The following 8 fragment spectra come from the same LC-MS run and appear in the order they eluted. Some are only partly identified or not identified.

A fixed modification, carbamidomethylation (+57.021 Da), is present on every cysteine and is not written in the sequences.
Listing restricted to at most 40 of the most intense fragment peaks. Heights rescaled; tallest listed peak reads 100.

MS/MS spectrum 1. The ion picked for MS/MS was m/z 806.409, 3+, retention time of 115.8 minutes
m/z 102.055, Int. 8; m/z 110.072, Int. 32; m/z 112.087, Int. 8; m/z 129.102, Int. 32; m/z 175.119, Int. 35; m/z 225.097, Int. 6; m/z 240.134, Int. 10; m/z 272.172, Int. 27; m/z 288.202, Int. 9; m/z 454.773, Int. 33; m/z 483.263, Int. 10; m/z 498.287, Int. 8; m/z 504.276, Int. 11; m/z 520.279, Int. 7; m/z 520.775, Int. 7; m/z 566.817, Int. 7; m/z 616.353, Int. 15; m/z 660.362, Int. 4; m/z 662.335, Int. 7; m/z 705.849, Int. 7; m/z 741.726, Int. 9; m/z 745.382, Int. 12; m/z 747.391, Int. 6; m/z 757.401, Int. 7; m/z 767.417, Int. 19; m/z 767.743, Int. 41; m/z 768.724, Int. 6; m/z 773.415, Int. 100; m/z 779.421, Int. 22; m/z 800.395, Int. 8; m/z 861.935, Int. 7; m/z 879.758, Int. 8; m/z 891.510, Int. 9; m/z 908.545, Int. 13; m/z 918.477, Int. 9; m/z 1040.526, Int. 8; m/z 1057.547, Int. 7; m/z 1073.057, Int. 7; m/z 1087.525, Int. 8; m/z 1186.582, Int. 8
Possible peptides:
  LSRGS[+79.9663]ISSTSEVHSPPNVGLRR at M+1 [0.50]
  LS[+79.9663]RGSISSTSEVHSPPNVGLRR at M+1 [0.30]
Protein: PH-interacting protein (PHIP, Q8WWQ0)
Position in protein: 670-691
Organism: Homo sapiens
Peaks accounted for for the first candidate:
* 102.055 = imm. E
* 110.072 = imm. H
* 112.087 = imm. R-NH3
* 175.119 = y(1)
* 225.097 = int HS
* 454.773 = y(8) 2+
* 483.263 = b(5)-H3PO4
* 498.287 = y(9) 2+
* 566.817 = y(10) 2+
* 616.353 = y(11) 2+
* 662.335 = b(13)-H3PO4 2+
* 705.849 = b(14)-H3PO4 2+
* 773.415 = prec-H3PO4 3+
* 800.395 = prec-NH3 3+
* 861.935 = y(16) 2+
* 891.510 = y(8)-NH3
* 908.545 = y(8)
* 918.477 = y(17) 2+
* 1087.525 = b(11)-H3PO4
* 1186.582 = b(12)-H3PO4

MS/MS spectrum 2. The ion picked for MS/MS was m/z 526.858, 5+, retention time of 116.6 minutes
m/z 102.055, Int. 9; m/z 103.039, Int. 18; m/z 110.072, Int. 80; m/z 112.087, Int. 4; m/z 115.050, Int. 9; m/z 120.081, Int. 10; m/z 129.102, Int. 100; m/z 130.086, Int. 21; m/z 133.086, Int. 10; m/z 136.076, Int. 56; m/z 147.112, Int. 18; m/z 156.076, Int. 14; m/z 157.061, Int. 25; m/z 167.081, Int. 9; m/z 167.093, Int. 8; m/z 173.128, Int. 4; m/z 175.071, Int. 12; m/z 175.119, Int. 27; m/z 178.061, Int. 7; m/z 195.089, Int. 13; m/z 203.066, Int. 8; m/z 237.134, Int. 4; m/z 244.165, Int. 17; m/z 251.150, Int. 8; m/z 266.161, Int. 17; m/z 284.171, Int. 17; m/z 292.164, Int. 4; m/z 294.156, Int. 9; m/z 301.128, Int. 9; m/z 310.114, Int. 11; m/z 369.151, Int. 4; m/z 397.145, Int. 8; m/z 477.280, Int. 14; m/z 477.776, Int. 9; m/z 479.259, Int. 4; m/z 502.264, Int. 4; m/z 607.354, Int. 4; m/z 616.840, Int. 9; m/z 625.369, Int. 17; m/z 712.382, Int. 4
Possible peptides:
  SDGHVYHTVHKDS[+79.9663]GLYKDLLHK at M+1 [0.25]
  SDGHVYHT[+79.9663]VHKDSGLYKDLLHK at M+1 [0.15]
  SDGHVYHTVHKDSGLY[+79.9663]KDLLHK at M+1 [0.10]
  SDGHVY[+79.9663]HTVHKDSGLYKDLLHK at M+1 [0.10]
Peaks accounted for for the first candidate:
* 110.072 = imm. H
* 129.102 = y(1)-H2O
* 130.086 = y(1)-NH3
* 136.076 = imm. Y
* 147.112 = y(1)
* 175.071 = a(2)
* 203.066 = b(2)
* 266.161 = y(2)-H2O
* 284.171 = y(2)
* 294.156 = int GHV
* 310.114 = int DGH
* 369.151 = a(4)
* 397.145 = b(4)
* 479.259 = int DLLH
* 607.354 = y(5)-H2O
* 625.369 = y(5)

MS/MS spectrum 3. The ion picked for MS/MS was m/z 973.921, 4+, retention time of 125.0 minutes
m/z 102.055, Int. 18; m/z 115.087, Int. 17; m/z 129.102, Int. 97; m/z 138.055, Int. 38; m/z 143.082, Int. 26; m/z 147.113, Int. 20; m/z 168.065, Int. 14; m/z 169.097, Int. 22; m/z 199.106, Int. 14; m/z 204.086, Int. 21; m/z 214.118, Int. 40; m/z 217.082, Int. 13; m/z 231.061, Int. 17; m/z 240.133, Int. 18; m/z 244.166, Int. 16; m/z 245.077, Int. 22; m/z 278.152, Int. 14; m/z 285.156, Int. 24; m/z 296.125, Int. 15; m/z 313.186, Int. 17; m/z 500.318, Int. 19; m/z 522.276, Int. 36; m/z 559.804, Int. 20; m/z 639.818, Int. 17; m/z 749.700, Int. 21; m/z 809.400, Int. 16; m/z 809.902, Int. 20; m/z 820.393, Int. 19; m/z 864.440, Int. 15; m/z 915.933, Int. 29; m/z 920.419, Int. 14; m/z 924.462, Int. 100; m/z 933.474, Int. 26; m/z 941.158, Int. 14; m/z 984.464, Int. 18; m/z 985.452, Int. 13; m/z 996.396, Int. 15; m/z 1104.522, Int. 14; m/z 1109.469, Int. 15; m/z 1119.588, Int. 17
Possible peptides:
  TPDGGHSSQEIKSETSS[+79.9663]NPSS[+79.9663]PEICPNKEKPFMK at M+2 [0.15]
  TPDGGHSSQEIKS[+79.9663]ETSSNPSS[+79.9663]PEICPNKEKPFMK at M+2 [0.15]
  TPDGGHSSQEIKSETS[+79.9663]SNPSS[+79.9663]PEICPNKEKPFMK at M+2 [0.10]
  TPDGGHSSQEIKSETSSNPS[+79.9663]S[+79.9663]PEICPNKEKPFMK at M+2 [0.10]
Peaks accounted for for the first candidate:
* 102.055 = imm. E
* 129.102 = y(1)-H2O
* 147.113 = y(1)
* 199.106 = b(2)
* 278.152 = y(2)
* 296.125 = b(3)-H2O
* 522.276 = y(4)
* 559.804 = y(9) 2+
* 639.818 = y(10) 2+
* 809.400 = y(13) 2+
* 809.902 = y(13) 2+ 13C
* 996.396 = b(10)
* 1109.469 = b(11)

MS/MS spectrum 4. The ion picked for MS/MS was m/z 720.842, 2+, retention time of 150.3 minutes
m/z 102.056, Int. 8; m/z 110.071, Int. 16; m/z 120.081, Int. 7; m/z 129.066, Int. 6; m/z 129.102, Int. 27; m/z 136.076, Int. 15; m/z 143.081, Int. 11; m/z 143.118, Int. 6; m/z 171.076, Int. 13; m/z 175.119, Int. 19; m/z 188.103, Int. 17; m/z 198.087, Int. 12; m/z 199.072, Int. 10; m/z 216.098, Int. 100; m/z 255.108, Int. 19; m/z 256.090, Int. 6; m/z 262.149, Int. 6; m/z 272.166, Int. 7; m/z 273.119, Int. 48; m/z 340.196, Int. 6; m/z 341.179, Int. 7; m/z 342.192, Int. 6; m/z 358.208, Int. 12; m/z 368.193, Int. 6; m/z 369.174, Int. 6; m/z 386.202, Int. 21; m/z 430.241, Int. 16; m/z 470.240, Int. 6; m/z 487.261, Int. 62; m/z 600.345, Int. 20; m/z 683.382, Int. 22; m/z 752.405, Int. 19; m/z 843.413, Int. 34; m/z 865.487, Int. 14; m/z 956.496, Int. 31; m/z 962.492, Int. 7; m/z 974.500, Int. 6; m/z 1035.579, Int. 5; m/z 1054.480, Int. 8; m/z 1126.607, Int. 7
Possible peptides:
  NTGIICT[+79.9663]IGPASR at M+1 [0.99]
Intensity explained: 73%
Protein: Pyruvate kinase PKM (PKM, P14618)
Position in protein: 44-56
Organism: Homo sapiens
Peaks accounted for:
* 175.119 = y(1)
* 188.103 = a(2)
* 198.087 = b(2)-H2O
* 199.072 = b(2)-NH3
* 216.098 = b(2)
* 255.108 = b(3)-H2O
* 256.090 = b(3)-NH3
* 262.149 = y(2)
* 273.119 = b(3)
* 342.192 = y(7)-H3PO4 2+
* 358.208 = a(4)
* 368.193 = b(4)-H2O
* 369.174 = b(4)-NH3
* 386.202 = b(4)
* 430.241 = y(4)
* 470.240 = y(5)-NH3
* 487.261 = y(5)
* 600.345 = y(6)
* 683.382 = y(7)-H3PO4
* 843.413 = y(8)-H3PO4
* 956.496 = y(9)-H3PO4
* 1054.480 = y(9)
* 1126.607 = y(11)-H3PO4

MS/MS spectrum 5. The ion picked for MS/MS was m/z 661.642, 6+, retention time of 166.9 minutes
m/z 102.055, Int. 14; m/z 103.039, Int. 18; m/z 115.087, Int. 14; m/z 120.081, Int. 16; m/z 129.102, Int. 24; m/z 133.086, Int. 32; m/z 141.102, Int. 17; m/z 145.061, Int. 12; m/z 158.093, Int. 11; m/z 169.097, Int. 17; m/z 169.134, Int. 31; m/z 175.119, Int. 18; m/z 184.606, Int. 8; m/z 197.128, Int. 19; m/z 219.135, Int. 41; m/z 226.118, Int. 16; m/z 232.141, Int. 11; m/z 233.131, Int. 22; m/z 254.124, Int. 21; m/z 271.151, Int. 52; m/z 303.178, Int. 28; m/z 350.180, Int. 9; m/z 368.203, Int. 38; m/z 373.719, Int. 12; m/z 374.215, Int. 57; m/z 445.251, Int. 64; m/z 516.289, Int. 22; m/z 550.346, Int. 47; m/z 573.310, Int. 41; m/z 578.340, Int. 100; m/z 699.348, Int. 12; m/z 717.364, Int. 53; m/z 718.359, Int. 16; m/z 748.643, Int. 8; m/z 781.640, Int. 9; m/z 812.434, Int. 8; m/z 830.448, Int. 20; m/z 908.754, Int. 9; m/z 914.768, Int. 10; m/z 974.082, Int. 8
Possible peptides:
  NRPPLPAGTNS[+79.9663]KGPPDFSSDEEREPT[+79.9663]PVLGSGAAAAGR at M+2 [0.20]
  NRPPLPAGT[+79.9663]NSKGPPDFSSDEEREPT[+79.9663]PVLGSGAAAAGR at M+2 [0.15]
  NRPPLPAGTNSKGPPDFS[+79.9663]SDEEREPT[+79.9663]PVLGSGAAAAGR at M+2 [0.15]
  NRPPLPAGTNSKGPPDFSS[+79.9663]DEEREPT[+79.9663]PVLGSGAAAAGR at M+2 [0.10]
Peaks accounted for for the first candidate:
* 102.055 = imm. E
* 120.081 = imm. F
* 141.102 = int PA-CO
* 145.061 = int GS
* 158.093 = y(1)-NH3
* 169.097 = int PA
* 169.134 = int PV-CO
* 175.119 = y(1)
* 184.606 = b(3) 2+
* 197.128 = int PV
* 226.118 = int PAG
* 232.141 = y(2)
* 233.131 = b(4) 2+
* 254.124 = b(2)-NH3
* 271.151 = b(2)
* 303.178 = y(3)
* 350.180 = y(9)-H2O 2+
* 368.203 = b(3)
* 373.719 = b(7) 2+
* 374.215 = y(4)
* 445.251 = y(5)
* 516.289 = y(6)
* 550.346 = a(5)
* 573.310 = y(7)
* 578.340 = b(5)
* 699.348 = y(9)-H2O
* 717.364 = y(9)
* 812.434 = y(10)-H2O
* 830.448 = y(10)

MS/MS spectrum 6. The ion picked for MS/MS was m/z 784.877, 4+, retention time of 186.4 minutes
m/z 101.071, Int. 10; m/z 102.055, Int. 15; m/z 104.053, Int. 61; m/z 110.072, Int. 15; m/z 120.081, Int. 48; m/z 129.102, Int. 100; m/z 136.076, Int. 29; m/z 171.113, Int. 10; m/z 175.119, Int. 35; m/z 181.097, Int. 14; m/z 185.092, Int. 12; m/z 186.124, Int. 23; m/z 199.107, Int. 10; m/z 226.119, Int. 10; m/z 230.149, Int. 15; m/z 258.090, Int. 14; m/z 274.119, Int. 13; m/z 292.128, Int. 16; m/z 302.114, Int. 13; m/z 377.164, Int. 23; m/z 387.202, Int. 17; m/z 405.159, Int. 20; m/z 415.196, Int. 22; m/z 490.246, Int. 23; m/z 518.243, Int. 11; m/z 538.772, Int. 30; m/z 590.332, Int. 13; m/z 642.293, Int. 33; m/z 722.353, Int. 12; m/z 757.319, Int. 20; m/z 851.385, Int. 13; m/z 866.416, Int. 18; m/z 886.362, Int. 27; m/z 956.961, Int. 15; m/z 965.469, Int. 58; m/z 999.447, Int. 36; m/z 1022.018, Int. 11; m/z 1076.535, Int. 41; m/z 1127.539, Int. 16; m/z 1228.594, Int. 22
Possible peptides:
  MS[+79.9663]GFIYQGKLPTTGMTITKLEDSENHR at M+2 [0.95]
Intensity explained: 64%
Protein: Rho guanine nucleotide exchange factor 7 (ARHGEF7, Q14155)
Position in protein: 517-543
Organism: Homo sapiens
Peaks accounted for:
* 101.071 = imm. Q
* 102.055 = imm. E
* 104.053 = imm. M
* 110.072 = imm. H
* 120.081 = imm. F
* 136.076 = imm. Y
* 171.113 = int PT-CO
* 175.119 = y(1)
* 181.097 = int PT-H2O
* 186.124 = int GK
* 199.107 = int PT
* 230.149 = int TK
* 258.090 = b(3)-H3PO4
* 292.128 = int YQ
* 405.159 = b(4)-H3PO4
* 518.243 = b(5)-H3PO4
* 642.293 = y(5)
* 757.319 = y(6)
* 866.416 = y(15) 2+
* 886.362 = y(7)
* 956.961 = y(17)-NH3 2+
* 965.469 = y(17) 2+
* 999.447 = y(8)
* 1022.018 = y(18) 2+
* 1127.539 = y(9)
* 1228.594 = y(10)

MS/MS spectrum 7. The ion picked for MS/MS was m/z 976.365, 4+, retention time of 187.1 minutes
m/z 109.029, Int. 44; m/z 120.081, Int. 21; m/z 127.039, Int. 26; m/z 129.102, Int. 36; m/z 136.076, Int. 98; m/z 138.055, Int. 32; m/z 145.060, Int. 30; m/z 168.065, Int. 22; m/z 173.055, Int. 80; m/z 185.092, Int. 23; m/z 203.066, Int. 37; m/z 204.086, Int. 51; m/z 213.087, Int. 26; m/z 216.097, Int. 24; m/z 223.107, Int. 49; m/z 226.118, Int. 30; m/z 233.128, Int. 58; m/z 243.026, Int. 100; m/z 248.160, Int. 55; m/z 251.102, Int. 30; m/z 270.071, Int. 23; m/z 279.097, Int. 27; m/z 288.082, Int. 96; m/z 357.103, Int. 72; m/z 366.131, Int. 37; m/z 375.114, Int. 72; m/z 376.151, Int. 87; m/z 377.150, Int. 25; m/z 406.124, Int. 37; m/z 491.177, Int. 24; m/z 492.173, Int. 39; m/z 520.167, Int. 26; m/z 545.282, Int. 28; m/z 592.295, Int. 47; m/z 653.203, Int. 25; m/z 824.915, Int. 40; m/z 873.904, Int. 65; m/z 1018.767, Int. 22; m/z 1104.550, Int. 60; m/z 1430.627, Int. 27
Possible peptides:
  DGDSYDPYDFS[+79.9663]DT[+79.9663]EEEMPQVHT[+79.9663]PKTADSQETK [0.40]
  DGDSYDPY[+79.9663]DFS[+79.9663]DTEEEMPQVHT[+79.9663]PKTADSQETK [0.30]
  DGDSYDPY[+79.9663]DFSDT[+79.9663]EEEMPQVHT[+79.9663]PKTADSQETK [0.15]
Protein: DNA replication licensing factor MCM3 (MCM3, P25205)
Position in protein: 701-732
Organism: Homo sapiens
Peaks accounted for for the first candidate:
* 120.081 = imm. F
* 129.102 = y(1)-H2O
* 136.076 = imm. Y
* 145.060 = a(2)
* 173.055 = b(2)
* 185.092 = int DP-CO
* 203.066 = int DS
* 213.087 = int DP
* 216.097 = int SQ
* 223.107 = int SY-CO
* 226.118 = int PQ
* 248.160 = y(2)
* 251.102 = int SY
* 270.071 = b(3)-H2O
* 279.097 = int YD
* 288.082 = b(3)
* 357.103 = b(4)-H2O
* 366.131 = int DSY
* 375.114 = b(4)
* 376.151 = int YDP
* 491.177 = int DPYD
* 520.167 = b(5)-H2O
* 592.295 = y(5)
* 653.203 = b(6)
* 824.915 = y(15)-H3PO4 2+
* 873.904 = y(15) 2+
* 1104.550 = y(10)

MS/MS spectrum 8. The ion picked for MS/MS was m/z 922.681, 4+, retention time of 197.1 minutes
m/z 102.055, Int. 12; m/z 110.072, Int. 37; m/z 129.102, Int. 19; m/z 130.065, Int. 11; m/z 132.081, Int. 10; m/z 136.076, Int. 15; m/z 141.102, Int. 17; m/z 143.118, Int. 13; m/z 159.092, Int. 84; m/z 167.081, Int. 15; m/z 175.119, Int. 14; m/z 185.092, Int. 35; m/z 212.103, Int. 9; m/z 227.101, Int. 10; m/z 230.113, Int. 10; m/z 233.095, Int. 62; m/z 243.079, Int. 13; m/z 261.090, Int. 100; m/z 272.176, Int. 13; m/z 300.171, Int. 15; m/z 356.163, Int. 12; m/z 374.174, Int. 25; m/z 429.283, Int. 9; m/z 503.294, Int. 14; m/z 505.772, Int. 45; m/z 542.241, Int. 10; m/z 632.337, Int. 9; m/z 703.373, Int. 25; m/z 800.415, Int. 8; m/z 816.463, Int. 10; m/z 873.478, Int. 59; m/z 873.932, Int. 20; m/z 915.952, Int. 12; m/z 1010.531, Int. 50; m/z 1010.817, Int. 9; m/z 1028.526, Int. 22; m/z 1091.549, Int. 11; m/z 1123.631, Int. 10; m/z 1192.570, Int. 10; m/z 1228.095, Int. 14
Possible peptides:
  EMLWGSSTQLASDGS[+79.9663]PKGSSPESYIHGIAESQLR at M+2 [0.85]
  EMLWGSSTQLAS[+79.9663]DGSPKGSSPESYIHGIAESQLR at M+2 [0.05]
Intensity explained: 88%
Protein: Dedicator of cytokinesis protein 11 (DOCK11, Q5JSL3)
Position in protein: 426-459
Organism: Homo sapiens
Peaks accounted for for the first candidate:
* 102.055 = a(1)
* 110.072 = imm. H
* 136.076 = imm. Y
* 159.092 = imm. W
* 167.081 = int SP-H2O
* 175.119 = y(1)
* 185.092 = int SP
* 212.103 = int TQ-H2O
* 227.101 = int PE
* 230.113 = int TQ
* 233.095 = a(2)
* 243.079 = b(2)-H2O
* 261.090 = b(2)
* 272.176 = int LW-CO
* 300.171 = int LW
* 356.163 = b(3)-H2O
* 374.174 = b(3)
* 503.294 = y(4)
* 505.772 = y(9) 2+
* 542.241 = b(4)-H2O
* 632.337 = y(5)
* 703.373 = y(6)
* 800.415 = y(14) 2+
* 816.463 = y(7)
* 873.478 = y(8)
* 915.952 = y(17) 2+
* 1010.531 = y(9)
* 1028.526 = y(19) 2+
* 1091.549 = y(21)-H3PO4 2+
* 1123.631 = y(10)
* 1192.570 = y(23)-H3PO4 2+
* 1228.095 = y(24)-H3PO4 2+

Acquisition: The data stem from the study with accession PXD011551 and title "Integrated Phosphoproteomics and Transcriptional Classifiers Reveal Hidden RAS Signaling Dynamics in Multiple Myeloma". Sample: Homo sapiens. Sample conditions: health: multiple myeloma; strain: AMO-1; extract: phosphopeptide enrichment (Fe3+-IMAC). For digestion, trypsin was used. For these measurements the instrument was Q Exactive Plus and fragmentation was done by HCD.